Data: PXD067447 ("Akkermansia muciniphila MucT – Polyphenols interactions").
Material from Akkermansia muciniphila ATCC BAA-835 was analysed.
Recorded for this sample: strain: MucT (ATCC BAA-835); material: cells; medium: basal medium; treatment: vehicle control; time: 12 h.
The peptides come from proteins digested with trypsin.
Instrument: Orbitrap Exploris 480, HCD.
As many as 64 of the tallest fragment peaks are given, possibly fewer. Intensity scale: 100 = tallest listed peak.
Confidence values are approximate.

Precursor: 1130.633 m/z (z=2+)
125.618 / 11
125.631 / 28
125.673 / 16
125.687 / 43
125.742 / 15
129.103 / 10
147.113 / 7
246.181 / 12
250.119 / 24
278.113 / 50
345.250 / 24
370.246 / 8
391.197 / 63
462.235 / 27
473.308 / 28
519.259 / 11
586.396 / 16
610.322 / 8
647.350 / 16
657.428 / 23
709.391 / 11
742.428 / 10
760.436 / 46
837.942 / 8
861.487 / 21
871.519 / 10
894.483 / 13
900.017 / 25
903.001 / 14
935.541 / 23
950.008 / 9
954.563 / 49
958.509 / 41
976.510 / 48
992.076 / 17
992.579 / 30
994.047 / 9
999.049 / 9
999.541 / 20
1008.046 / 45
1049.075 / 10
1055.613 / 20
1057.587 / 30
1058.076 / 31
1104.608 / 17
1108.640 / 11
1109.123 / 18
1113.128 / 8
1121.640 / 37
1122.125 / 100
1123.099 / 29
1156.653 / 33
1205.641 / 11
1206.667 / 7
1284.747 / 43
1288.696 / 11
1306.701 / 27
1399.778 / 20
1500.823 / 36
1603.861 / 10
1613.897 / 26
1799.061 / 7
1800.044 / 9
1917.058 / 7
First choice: NYLAGKLTDKTTPAEALQVVK
How sure: very high
PTMs: none
Elemental formula: C101H170N26O32
Calculated monoisotopic mass: 2259.2474 Da
Explained intensity: 81%
Cleavages seen: 17 of 20
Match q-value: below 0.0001
Taxon: Akkermansia muciniphila
Neutral mass: 2259.251 Da
Fragment assignments: 129.10 y1-H2O+; 147.11 y1+; 246.18 y2+; 250.12 a2+; 278.11 b2+; 345.25 y3+; 370.25 int. LAGK; 391.20 b3+; 462.24 b4+; 473.31 y4+; 519.26 b5+; 586.40 y5+; 610.32 int. PAEALQ; 647.35 b6+; 657.43 y6+; 742.43 b7-H2O+; 760.44 b7+; 837.94 b16++; 861.49 b8+; 871.52 y16++; 894.48 b17++; 900.02 y17++; 935.54 y18++; 950.01 b18-NH3++; 954.56 y9+; 958.51 b18++; 976.51 b9+; 992.08 y19++; 992.58 y19++ isotope; 999.05 b19-H2O++; 999.54 b19-NH3++; 1008.05 b19++; 1049.08 b20-NH3++; 1055.61 y10+; 1057.59 b20++; 1104.61 b10+; 1121.64 precursor-H2O++; 1122.13 precursor-NH3++; 1156.65 y11+; 1205.64 b11+; 1284.75 y12+; 1288.70 b12-H2O+; 1306.70 b12+; 1399.78 y13+; 1500.82 y14+; 1613.90 y15+